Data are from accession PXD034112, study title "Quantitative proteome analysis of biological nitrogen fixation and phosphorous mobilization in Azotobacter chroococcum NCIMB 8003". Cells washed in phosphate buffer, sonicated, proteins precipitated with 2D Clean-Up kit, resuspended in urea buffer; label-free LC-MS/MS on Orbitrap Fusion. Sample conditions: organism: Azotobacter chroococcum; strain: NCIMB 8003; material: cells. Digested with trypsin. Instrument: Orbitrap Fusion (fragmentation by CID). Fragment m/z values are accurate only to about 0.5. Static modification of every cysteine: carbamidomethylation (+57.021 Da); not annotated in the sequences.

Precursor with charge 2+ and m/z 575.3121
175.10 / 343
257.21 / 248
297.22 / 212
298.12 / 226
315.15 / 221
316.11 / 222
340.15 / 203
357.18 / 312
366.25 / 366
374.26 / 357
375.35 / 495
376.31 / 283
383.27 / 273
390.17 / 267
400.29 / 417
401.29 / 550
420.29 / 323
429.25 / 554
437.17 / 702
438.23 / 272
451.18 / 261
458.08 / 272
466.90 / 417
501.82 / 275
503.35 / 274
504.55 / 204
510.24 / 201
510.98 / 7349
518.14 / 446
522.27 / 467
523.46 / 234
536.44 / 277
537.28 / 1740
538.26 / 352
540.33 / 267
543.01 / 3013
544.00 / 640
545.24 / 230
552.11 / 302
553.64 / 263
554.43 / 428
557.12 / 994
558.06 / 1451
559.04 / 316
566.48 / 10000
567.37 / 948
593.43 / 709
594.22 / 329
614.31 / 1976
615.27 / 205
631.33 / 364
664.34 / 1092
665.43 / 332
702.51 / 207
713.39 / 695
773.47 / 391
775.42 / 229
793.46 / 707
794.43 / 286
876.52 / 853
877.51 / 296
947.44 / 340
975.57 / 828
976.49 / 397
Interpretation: EAREAGVYVR (99%)
Chemical formula: C49H80N16O16
Error: +13.8 ppm
Matched intensity: 61%
Bonds covered: 8 of 9
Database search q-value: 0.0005
Precursor neutral mass: 1148.610 Da
Stretches of unproven order: A2-R3
Fragment annotation: 175.10 -> y1, 257.21 -> y2-NH3, 340.15 -> b3-NH3, 357.18 -> b3, 420.29 -> y3-NH3, 437.17 -> y3, 438.23 -> y3 isotope, 510.98 -> y9++, 536.44 -> y4, 540.33 -> b5-NH3, 557.12 -> b5, 566.48 -> precursor-H2O++, 593.43 -> y5, 614.31 -> b6, 615.27 -> b6 isotope, 664.34 -> y6, 665.43 -> y6 isotope, 713.39 -> b7, 775.42 -> y7-H2O, 793.46 -> y7, 794.43 -> y7 isotope, 876.52 -> b8, 877.51 -> b8 isotope, 975.57 -> b9, 976.49 -> b9 isotope